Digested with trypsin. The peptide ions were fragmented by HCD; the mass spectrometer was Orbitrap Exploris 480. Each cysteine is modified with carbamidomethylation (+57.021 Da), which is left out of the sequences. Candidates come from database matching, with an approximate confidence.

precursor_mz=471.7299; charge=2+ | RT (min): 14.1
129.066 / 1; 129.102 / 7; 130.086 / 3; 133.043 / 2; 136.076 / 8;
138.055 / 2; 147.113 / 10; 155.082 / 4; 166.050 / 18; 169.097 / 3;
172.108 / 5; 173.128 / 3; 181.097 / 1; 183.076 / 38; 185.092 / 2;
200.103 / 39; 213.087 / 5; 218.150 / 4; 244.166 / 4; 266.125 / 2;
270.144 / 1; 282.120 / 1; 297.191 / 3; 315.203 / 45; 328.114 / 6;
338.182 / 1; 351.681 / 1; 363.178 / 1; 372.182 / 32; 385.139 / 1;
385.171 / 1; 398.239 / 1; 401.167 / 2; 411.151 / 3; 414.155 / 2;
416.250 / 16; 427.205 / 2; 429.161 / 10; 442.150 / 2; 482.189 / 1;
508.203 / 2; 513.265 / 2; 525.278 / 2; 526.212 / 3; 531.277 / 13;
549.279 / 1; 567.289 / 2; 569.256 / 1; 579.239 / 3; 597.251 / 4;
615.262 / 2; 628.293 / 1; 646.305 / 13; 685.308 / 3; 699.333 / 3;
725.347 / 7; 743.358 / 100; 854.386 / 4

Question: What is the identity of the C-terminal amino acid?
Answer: Lysine (K)

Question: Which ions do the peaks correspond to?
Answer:
m/z 129.102: y1-H2O
m/z 130.086: y1-NH3
m/z 147.113: y1
m/z 169.097: PA internal
m/z 172.108: a2
m/z 183.076: b2-NH3
m/z 185.092: PD-CO internal
m/z 200.103: b2
m/z 213.087: PD internal
m/z 218.150: y2
m/z 270.144: TPA internal
m/z 297.191: y3-H2O
m/z 315.203: y3
m/z 328.114: PDD internal
m/z 363.178: y7-H2O++
m/z 372.182: y7++
m/z 385.171: DTPA internal
m/z 398.239: y4-H2O
m/z 416.250: y4
m/z 427.205: y8-H2O++
m/z 429.161: PDDT internal
m/z 513.265: y5-H2O
m/z 526.212: PDDTP internal
m/z 531.277: y5
m/z 597.251: PDDTPA internal
m/z 628.293: y6-H2O
m/z 646.305: y6
m/z 725.347: y7-H2O
m/z 743.358: y7
m/z 854.386: y8-NH3

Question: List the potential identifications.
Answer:
1. AQPDDTPAK (near certain)